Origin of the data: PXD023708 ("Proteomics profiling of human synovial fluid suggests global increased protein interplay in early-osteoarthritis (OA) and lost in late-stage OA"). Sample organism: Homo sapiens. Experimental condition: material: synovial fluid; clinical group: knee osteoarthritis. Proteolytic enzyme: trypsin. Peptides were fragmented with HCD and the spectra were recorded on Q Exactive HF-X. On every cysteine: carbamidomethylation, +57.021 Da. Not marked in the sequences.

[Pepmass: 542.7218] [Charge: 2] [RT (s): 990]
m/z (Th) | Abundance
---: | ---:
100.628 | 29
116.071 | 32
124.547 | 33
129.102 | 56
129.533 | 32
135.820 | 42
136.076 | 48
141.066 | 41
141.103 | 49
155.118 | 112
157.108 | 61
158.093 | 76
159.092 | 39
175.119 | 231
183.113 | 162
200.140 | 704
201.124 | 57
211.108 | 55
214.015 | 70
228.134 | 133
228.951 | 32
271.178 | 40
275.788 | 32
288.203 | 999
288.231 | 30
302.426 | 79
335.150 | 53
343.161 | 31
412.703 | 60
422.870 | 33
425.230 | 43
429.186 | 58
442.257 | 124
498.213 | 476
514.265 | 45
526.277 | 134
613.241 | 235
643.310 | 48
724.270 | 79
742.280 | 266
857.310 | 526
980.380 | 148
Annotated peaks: 175.119 y1 +R, 335.150 y2 +C, 498.213 y3 +Y, 613.241 y4 +N(+0.98), 742.280 y5 +E, 857.310 y6 +D, 228.134 b2 +NL, 343.161 b3 +D, 157.108 y1-H2O, 158.093 y1-NH3, 724.270 y5-H2O, 211.108 b2-NH3, 200.140 a2, 136.076 Y immonium
Likeliest peptide: NLDEN(+0.98)YCR [0.99]
Modifications: deamidation on N5
Molecular formula: C43H65N13O18S
Theoretical neutral mass: 1083.4291 Da
Mass error: -0.1 ppm
Matched intensity: 53%
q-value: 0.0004
Organism: Homo sapiens